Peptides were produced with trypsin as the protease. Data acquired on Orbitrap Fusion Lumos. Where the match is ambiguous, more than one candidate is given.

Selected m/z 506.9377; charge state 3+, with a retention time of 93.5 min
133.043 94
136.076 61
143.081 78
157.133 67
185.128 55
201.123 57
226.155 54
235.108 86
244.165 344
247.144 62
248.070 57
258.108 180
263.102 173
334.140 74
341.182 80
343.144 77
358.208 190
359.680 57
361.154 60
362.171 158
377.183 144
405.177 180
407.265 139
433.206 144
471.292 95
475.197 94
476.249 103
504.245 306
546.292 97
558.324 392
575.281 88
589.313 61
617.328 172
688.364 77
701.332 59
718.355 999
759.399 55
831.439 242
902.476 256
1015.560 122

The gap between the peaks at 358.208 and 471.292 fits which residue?
That is a gap of 113.084, so it matches leucine or isoleucine (L/I) (residue mass 113.084).

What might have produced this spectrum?
AADFVIAIC[+57.0215]SLNPK
Match confidence: near certain, 99%
Other possibilities: n/a

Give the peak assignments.
- C(cam) immonium, 133.043
- b2, 143.081
- int(IA-CO), 157.133
- int(IA), 185.128
- int(SL), 201.123
- y2-H2O, 226.155
- int(DF-CO), 235.108
- y2, 244.165
- int(FV), 247.144
- int(C[+57.0215]S), 248.070
- b3, 258.108
- int(DF), 263.102
- int(ADF), 334.140
- y3-NH3, 341.182
- int(IC[+57.0215]S-H2O), 343.144
- y3, 358.208
- y6++, 359.680
- int(IC[+57.0215]S), 361.154
- int(DFV), 362.171
- a4, 377.183
- b4, 405.177
- int(ADFV), 433.206
- y4, 471.292
- int(C[+57.0215]SLN), 475.197
- a5, 476.249
- b5, 504.245
- y5, 558.324
- b6, 617.328
- b7, 688.364
- y6-NH3, 701.332
- y6, 718.355
- y7, 831.439
- y8, 902.476
- y9, 1015.560

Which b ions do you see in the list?
b2, b3, b4, b5, b6 and b7.